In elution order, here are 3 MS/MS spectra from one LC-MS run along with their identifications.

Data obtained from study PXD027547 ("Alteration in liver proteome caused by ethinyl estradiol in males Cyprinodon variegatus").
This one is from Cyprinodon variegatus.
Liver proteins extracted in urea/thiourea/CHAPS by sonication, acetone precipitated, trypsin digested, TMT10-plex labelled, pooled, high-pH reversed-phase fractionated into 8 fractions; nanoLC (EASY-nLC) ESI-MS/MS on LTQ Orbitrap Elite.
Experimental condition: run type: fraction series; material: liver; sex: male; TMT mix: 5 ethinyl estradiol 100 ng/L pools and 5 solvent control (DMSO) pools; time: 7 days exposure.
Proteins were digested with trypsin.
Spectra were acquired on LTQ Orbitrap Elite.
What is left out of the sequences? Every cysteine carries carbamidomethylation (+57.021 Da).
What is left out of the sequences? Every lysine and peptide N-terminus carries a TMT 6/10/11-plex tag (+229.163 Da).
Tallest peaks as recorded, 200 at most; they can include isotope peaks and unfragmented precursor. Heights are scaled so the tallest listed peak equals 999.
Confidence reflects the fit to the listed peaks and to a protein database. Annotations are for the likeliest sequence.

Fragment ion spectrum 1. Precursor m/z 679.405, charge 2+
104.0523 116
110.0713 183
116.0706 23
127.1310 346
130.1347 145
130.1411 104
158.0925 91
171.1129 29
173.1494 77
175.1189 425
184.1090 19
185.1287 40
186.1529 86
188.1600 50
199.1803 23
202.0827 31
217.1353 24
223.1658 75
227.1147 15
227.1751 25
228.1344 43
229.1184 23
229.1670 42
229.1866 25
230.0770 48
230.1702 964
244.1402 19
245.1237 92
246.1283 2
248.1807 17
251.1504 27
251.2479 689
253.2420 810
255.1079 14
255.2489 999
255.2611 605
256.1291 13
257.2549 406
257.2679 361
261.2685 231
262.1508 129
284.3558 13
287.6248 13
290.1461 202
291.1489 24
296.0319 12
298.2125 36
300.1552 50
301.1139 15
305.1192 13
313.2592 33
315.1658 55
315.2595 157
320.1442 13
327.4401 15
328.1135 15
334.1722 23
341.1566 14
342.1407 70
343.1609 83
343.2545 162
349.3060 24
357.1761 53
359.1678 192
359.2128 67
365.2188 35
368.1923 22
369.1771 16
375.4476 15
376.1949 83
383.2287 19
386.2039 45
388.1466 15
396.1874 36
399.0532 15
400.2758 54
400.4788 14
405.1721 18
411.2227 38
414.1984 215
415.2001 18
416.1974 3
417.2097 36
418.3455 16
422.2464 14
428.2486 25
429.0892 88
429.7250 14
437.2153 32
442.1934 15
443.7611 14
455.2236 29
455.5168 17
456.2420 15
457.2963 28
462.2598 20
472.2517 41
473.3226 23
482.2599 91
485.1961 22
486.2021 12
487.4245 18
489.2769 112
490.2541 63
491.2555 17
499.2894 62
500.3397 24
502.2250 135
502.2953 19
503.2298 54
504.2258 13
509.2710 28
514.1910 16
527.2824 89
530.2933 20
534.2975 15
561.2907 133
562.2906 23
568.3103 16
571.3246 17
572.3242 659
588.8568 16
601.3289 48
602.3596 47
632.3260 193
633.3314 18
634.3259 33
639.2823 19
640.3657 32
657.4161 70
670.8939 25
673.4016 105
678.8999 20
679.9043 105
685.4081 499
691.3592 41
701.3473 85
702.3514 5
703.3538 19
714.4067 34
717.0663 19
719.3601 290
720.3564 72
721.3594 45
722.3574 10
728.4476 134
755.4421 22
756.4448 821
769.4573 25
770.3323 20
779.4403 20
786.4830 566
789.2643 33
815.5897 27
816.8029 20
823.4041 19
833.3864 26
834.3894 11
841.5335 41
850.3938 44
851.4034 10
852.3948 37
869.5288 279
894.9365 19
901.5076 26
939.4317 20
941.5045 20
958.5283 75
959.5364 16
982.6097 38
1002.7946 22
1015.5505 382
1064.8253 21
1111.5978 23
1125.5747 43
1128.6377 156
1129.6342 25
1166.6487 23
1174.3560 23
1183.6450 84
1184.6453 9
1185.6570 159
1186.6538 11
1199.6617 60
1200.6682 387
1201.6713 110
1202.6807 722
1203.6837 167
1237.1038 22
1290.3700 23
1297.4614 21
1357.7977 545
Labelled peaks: y1 +R = 175.12, y2 +S = 262.15, y3 +N = 376.19, y4 +I = 489.28, y5 +I = 602.36, y6 +A = 673.40, y7 +L = 786.48, y8 +D = 901.51, y9 +G = 958.53, y10 +G = 1015.55, b1 +L = 343.25, b2 +G = 400.28, b3 +G = 457.30, b4 +D = 572.32, b5 +L = 685.41, b6 +A = 756.44, b7 +I = 869.53, b8 +I = 982.61, y1-NH3 = 158.09, y2-H2O = 244.14, y2-NH3 = 245.12, y3-NH3 = 359.17, y4-NH3 = 472.25, y7-NH3 = 769.46, y9-NH3 = 941.50, a1 = 315.26, a5 = 657.42, a6 = 728.45, a7 = 841.53, parent-NH3²⁺ = 670.89, parent = 1357.80, int GGD = 230.08, int LAI = 298.21, int DLA = 300.16, int INS = 315.17, int GGDL = 343.16, int GDLA = 357.18, int IINS = 428.25, whole tag = 230.17, reporter ion = 127.13, reporter ion = 130.13, reporter ion = 130.14, y2-NH3 M+1 = 246.13, y9 M+1 = 959.54
ID: LGGDLAIINSR (secure)
Modifications: only the fixed ones | Bonds covered: 10 of 10 | From protein: CD209 antigen-like protein A (A0A3Q2G6W0) | Residues: 198-208 | Taxon: Cyprinodon variegatus | Observed mass: 1356.795 Da
Probable co-eluting peptide: EMAASMMIGELHPDDR, charge 3, m/z 677.99; its peaks: y2 = 290.15, y3 = 405.17, b2 = 490.25, y4 = 502.23, b3 = 561.29, b4 = 632.33, y5 = 639.28, b5 = 719.36, b6 = 850.39

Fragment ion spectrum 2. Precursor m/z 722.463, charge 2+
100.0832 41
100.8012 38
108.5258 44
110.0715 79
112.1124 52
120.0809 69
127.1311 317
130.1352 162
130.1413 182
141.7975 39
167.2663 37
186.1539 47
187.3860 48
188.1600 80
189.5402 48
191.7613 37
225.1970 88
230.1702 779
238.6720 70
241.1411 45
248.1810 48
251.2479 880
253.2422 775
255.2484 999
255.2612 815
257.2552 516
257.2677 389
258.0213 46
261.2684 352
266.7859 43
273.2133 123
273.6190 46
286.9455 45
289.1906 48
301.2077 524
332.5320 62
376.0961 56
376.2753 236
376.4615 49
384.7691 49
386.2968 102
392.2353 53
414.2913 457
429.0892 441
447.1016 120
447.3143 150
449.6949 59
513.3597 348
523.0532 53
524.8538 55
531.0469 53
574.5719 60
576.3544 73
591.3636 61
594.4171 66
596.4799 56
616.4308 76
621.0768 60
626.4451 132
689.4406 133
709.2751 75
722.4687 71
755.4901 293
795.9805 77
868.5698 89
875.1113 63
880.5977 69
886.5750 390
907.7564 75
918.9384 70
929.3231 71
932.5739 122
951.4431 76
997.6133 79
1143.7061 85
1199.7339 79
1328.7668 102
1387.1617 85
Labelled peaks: y1 +K = 376.28, y2 +A = 447.31, y3 +E = 576.35, y4 +L = 689.44, b1 +A = 301.21, b2 +I = 414.29, b3 +V = 513.36, b4 +L = 626.45, b5 +E = 755.49, b6 +L = 868.57, b7 +E = 997.61, a1 = 273.21, a2 = 386.30, whole tag = 230.17, reporter ion = 127.13, reporter ion = 130.14, reporter ion = 130.14
ID: AIVLELEAK (secure)
Modifications: only the fixed ones | Bonds covered: 8 of 8 | Observed mass: 1442.911 Da

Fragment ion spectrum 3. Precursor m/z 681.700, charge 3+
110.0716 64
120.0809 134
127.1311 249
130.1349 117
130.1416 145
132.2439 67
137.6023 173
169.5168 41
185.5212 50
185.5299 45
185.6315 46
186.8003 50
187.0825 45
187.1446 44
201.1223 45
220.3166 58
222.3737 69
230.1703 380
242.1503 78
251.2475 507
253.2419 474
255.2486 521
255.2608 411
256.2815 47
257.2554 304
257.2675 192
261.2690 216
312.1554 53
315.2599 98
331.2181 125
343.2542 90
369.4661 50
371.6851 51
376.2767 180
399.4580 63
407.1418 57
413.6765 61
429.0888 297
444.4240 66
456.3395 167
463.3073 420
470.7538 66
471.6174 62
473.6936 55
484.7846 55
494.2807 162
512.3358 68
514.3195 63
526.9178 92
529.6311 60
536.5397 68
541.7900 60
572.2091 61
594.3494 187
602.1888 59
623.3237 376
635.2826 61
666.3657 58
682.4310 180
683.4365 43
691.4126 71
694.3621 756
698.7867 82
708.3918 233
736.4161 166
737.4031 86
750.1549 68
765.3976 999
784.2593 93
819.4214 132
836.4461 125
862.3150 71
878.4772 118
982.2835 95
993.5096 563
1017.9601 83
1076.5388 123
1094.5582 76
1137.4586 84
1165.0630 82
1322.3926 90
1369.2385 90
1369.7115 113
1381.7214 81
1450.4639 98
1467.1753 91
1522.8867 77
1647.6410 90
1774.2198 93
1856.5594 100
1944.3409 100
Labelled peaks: y1 +K = 376.28, y2 +S = 463.31, y3 +M = 594.35, y4 +N = 708.39, y5 +Q = 836.45, b1 +T = 331.22, b2 +Y = 494.28, b3 +E = 623.32, b4 +A = 694.36, b5 +A = 765.40, b6 +L = 878.48, b7 +D = 993.51, b8 +T = 1094.56, y5-NH3 = 819.42, y10-H2O²⁺ = 666.37, b8-H2O = 1076.54, a5 = 737.40, whole tag = 230.17, reporter ion = 127.13, reporter ion = 130.13, reporter ion = 130.14
ID: TYEAALDTIQNMSK (secure)
Modifications: only the fixed ones | Bonds covered: 13 of 13 | From protein: Proteasome 26S subunit, non-ATPase 11 (A0A3Q2FWU3) | Residues: 384-397 | Taxon: Cyprinodon variegatus | Observed mass: 2042.078 Da